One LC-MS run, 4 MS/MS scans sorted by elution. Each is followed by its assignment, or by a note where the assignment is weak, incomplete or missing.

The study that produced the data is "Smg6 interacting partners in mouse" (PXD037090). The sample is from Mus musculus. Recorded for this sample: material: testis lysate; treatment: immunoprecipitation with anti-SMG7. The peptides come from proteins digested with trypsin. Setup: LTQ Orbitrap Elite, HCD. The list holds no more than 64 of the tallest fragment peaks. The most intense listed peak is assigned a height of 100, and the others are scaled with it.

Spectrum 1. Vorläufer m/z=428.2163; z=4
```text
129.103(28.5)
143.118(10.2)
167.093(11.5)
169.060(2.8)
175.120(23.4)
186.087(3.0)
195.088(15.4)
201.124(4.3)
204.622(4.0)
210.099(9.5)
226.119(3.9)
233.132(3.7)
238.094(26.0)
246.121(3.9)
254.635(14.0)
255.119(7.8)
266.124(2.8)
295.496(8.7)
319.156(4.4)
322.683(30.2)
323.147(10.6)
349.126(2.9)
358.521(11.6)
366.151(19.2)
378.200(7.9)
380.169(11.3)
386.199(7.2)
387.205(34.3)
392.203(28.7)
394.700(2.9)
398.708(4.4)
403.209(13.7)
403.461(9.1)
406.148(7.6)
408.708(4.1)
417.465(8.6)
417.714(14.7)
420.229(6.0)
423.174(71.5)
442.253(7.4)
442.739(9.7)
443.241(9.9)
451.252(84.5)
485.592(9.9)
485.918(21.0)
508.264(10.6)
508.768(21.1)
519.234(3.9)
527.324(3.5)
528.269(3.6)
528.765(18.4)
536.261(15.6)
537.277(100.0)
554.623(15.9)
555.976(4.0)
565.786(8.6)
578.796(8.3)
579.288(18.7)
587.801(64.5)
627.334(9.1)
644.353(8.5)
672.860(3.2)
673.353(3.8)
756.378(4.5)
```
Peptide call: (+43.01)-GHQGITGDKEGQQRR
ID confidence: 0.90
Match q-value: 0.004; Taxon: Mus musculus; Observed mass: 1708.836 Da
Labelled peaks:
y9++: 537.277
y7++: 451.252
b4: 423.174
y10++: 587.801
y6++: 387.205
y5++: 322.683
y10+++: 392.203
b2: 238.094
y1: 175.120
y8++: 508.768
b3: 366.151
y10-NH3++: 579.288
y9-NH3++: 528.765
b5: 536.261
y14++++: 403.209
y9+++: 358.521
int HQG: 323.147
a5: 508.264
y7-NH3++ M+1: 443.241
y7-NH3++: 442.739
a2: 210.099
y14++++ M+1: 403.461
y5-NH3: 627.334
y5: 644.353
y10-H2O++: 578.796
y6-H2O++: 378.200
b4-NH3: 406.148
y3-NH3: 442.253
y6-NH3: 756.378
b6++: 319.156
b5-NH3: 519.234
y9-H2O++: 528.269
y12++: 672.860
int QG: 186.087
b3-NH3: 349.126
int HQ: 266.124

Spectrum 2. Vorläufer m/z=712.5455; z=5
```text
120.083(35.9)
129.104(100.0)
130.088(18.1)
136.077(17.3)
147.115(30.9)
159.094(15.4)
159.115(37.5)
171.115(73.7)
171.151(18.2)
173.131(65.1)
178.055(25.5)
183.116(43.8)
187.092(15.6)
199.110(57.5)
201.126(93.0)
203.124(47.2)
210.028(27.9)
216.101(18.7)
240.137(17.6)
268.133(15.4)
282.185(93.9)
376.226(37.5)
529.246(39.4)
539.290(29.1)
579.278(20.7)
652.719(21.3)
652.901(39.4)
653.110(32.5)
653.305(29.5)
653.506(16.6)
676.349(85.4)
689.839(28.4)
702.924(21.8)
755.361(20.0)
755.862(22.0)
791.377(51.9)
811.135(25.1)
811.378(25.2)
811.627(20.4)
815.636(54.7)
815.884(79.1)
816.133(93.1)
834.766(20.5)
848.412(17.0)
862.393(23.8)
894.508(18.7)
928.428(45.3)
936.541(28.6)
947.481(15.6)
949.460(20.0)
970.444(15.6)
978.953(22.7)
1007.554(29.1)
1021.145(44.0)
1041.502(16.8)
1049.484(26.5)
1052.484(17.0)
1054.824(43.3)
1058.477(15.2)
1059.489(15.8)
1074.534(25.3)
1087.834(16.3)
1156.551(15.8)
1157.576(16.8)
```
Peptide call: LSVPTSEWQRGDVFTC(+57.02)SVMHEALHN(+0.98)HYTQK
ID confidence: 0.90
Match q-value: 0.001; Observed mass: 3557.691 Da
Labelled peaks:
y1-H2O: 129.104
b3-H2O: 282.185
b2: 201.126
y5: 676.349
int PT-CO: 171.115
a2: 173.131
int PT: 199.110
y6: 791.377
y7: 928.428
y25+++: 1021.145
b2-H2O: 183.116
y26+++: 1054.824
y3: 376.226
Imm-F: 120.083
y1: 147.115
y4: 539.290
y11++: 689.839
y16++: 978.953
y12++ M+1: 755.862
y12++: 755.361
y1-NH3: 130.088
Imm-Y: 136.077
y14++: 848.412
y17++: 1052.484
y16-NH3++: 970.444
Imm-W: 159.094

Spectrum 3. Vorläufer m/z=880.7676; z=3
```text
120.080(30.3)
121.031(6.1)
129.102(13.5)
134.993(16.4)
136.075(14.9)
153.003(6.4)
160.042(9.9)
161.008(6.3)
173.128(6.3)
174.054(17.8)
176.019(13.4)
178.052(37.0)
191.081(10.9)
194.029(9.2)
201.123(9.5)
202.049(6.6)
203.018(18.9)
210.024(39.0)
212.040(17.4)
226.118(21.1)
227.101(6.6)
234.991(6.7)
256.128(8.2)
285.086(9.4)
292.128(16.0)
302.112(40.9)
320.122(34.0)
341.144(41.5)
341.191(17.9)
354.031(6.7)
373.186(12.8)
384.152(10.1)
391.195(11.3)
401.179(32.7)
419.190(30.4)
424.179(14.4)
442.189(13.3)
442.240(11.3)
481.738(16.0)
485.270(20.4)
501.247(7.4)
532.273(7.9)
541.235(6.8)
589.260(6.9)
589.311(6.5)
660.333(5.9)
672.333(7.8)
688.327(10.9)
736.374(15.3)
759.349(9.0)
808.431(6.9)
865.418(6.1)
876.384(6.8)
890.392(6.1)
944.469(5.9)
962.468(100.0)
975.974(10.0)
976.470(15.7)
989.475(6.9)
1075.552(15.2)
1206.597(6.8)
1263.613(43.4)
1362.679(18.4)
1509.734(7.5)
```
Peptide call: W(+31.99)TVLSAPQDTFVGMIPEFFTHGK
ID confidence: 0.90
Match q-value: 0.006; Taxon: Mus musculus; Observed mass: 2639.281 Da
Labelled peaks:
y8: 962.468
y11: 1263.613
int PQD: 341.144
b2-H2O: 302.112
b2: 320.122
b3-H2O: 401.179
b3: 419.190
Imm-F: 120.080
int PQ: 226.118
y12: 1362.679
y3: 341.191
y8++: 481.738
a2: 292.128
y17++ M+1: 976.470
y6: 736.374
y9: 1075.552
y1-H2O: 129.102
int PQDT: 442.189
y4: 442.240
a3: 391.195
a1: 191.081
int PQDTFV: 688.327
y17++: 975.974
int TV: 201.123
int SAP: 256.128
b4: 532.273
b6-H2O: 672.333
int PQDTF: 589.260
y10: 1206.597
int PE: 227.101
y5: 589.311
int TV-CO: 173.128
y7: 865.418

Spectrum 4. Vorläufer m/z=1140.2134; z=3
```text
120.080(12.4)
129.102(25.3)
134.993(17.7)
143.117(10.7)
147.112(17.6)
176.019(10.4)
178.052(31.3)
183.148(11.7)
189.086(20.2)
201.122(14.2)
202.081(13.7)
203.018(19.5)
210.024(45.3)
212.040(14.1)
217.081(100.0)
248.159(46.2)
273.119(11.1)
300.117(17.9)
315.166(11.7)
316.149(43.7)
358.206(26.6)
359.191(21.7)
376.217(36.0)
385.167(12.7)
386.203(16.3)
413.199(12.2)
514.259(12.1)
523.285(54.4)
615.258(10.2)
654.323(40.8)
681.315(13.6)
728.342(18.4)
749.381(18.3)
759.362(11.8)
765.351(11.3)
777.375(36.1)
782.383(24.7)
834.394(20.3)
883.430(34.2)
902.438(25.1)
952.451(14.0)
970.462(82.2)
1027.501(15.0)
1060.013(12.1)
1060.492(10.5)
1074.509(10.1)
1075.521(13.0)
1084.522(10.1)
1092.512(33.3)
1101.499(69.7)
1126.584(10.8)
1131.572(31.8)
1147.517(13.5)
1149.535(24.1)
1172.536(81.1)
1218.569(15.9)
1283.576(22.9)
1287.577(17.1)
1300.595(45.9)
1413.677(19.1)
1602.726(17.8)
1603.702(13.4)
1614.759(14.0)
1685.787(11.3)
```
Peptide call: SEVPDSLN(-17.03)GPLGPSEASIASNLQAMSTQMFQTK
ID confidence: 0.70
Observed mass: 3417.618 Da
Labelled peaks:
b2: 217.081
y8: 970.462
y10: 1172.536
y9: 1101.499
y4: 523.285
y2: 248.159
y11: 1300.595
b3: 316.149
y5: 654.323
y3: 376.217
y7: 883.430
b11: 1092.512
y3-H2O: 358.206
y1-H2O: 129.102
y6: 782.383
b12: 1149.535
y11-NH3: 1283.576
y3-NH3: 359.191
y15-H2O++: 834.394
a2: 189.086
y12: 1413.677
b7: 728.342
int PDS: 300.117
b17-H2O: 1602.726
y1: 147.112
int IASN: 386.203
int SL: 201.122
y14: 1614.759
y8-H2O: 952.451
int SN: 202.081
b17-NH3: 1603.702
b11-H2O M+1: 1075.521
int PSEA: 385.167
Imm-F: 120.080
b4: 413.199
int SNL: 315.166
y15: 1685.787
y6-NH3: 765.351
int ASN: 273.119
b6: 615.258
b11-H2O: 1074.509